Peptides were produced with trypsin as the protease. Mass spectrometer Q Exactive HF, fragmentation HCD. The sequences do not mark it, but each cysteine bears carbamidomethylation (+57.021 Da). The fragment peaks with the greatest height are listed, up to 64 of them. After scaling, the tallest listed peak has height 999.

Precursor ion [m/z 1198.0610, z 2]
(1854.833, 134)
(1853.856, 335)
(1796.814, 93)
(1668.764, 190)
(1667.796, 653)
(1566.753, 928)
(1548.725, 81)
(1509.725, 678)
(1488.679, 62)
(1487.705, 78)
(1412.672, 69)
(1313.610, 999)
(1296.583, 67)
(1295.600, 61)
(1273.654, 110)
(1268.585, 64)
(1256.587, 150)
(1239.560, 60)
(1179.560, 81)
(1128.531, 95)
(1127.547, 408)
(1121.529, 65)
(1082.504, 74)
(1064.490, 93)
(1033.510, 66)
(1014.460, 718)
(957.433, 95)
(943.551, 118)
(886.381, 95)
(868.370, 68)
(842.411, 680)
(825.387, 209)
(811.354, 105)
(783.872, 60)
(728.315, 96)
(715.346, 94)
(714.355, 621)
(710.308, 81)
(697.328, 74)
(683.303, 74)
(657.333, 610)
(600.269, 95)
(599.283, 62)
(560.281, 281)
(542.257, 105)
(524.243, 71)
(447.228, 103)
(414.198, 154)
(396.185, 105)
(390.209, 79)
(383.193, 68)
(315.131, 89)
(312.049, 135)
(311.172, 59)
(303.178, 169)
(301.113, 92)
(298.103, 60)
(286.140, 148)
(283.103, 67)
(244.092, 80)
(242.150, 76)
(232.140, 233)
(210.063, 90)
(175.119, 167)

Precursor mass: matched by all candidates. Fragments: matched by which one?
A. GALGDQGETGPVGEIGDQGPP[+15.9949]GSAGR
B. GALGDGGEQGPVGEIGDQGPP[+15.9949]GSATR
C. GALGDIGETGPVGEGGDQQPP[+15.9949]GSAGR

Candidate A. Matches (b and y ions) = 29 for A, 3 for B and 9 for C.

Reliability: 0.90
Ions assigned:
175.119  y1+
232.140  y2+
303.178  y3+
390.209  y4+
447.228  y5+
560.281  y6+
657.333  y7+
714.355  y8+
842.411  y9+
957.433  y10+
1014.460  y11+
1127.547  y12+
1256.587  y13+
1313.610  y14+
1412.672  y15+
1509.725  y16+
1566.753  y17+
783.872  y17++
1667.796  y18+
1796.814  y19+
1853.856  y20+
242.150  b3+
414.198  b5+
542.257  b6+
599.283  b7+
728.315  b8+
886.381  b10+
1082.504  b12+
1268.585  b14+
697.328  y8-NH3+
825.387  y9-NH3+
1239.560  y13-NH3+
1295.600  y14-H2O+
1296.583  y14-NH3+
1548.725  y17-H2O+
396.185  b5-H2O+
524.243  b6-H2O+
710.308  b8-H2O+
811.354  b9-H2O+
868.370  b10-H2O+
1064.490  b12-H2O+
1121.529  b13-H2O+
244.092  int DQ
286.140  int LGD
301.113  int GDQ
311.172  int GPVG
315.131  int QGE
383.193  int PVGE